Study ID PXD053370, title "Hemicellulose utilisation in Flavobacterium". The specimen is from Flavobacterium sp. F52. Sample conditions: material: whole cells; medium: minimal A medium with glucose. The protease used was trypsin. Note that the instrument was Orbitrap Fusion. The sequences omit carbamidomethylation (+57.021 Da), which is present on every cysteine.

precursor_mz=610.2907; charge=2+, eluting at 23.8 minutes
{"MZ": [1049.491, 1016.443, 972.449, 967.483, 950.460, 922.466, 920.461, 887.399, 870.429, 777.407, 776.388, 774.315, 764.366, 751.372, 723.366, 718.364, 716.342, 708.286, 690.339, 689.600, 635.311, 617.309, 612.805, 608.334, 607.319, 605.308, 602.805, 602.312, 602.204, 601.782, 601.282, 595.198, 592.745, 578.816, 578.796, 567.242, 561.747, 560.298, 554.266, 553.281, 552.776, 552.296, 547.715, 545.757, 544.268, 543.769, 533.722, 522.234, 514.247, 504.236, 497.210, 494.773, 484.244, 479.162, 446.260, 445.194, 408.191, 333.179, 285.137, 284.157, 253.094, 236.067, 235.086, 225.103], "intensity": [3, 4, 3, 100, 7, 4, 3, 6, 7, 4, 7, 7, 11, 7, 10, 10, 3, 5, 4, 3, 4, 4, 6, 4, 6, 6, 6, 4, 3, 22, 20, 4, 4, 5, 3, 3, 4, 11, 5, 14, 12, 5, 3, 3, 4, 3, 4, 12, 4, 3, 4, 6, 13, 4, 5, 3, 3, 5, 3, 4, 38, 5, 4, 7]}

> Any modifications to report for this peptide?
No modification to report.

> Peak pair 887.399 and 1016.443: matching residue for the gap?
The spacing of 129.044 matches glutamate (E), whose residue mass is 129.043.

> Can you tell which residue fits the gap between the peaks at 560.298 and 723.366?
Gap 163.068: tyrosine (Y), residue mass 163.063.

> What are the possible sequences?
DHPFYNLEGK [0.99]

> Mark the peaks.
b2-H2O = 235.086, b2 = 253.094, y3 = 333.179, internal PFY = 408.191, y4 = 446.260, y8²⁺ = 484.244, b4 = 497.210, internal PFYN = 522.234, y9-H2O²⁺ = 543.769, y9-NH3²⁺ = 544.268, y9²⁺ = 552.776, y9²⁺ iso1 = 553.281, y5 = 560.298, precursor-H2O²⁺ = 601.282, precursor-NH3²⁺ = 601.782, internal PFYNL = 635.311, y6 = 723.366, b6 = 774.315, y7 = 870.429, b7 = 887.399, y8-NH3 = 950.460, y8 = 967.483, b8 = 1016.443

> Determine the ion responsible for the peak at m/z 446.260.
At m/z 446.260 the ion is y4, which denotes the last 4 residues (LEGK), charge 1+.

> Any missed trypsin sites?
Missed sites: 0.

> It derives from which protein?
Aspartate kinase (SAMN02927916_1354, A0ABY0LHA0, Flavobacterium anhuiense), residues 764 to 773; number of other genes with the same peptide: 2.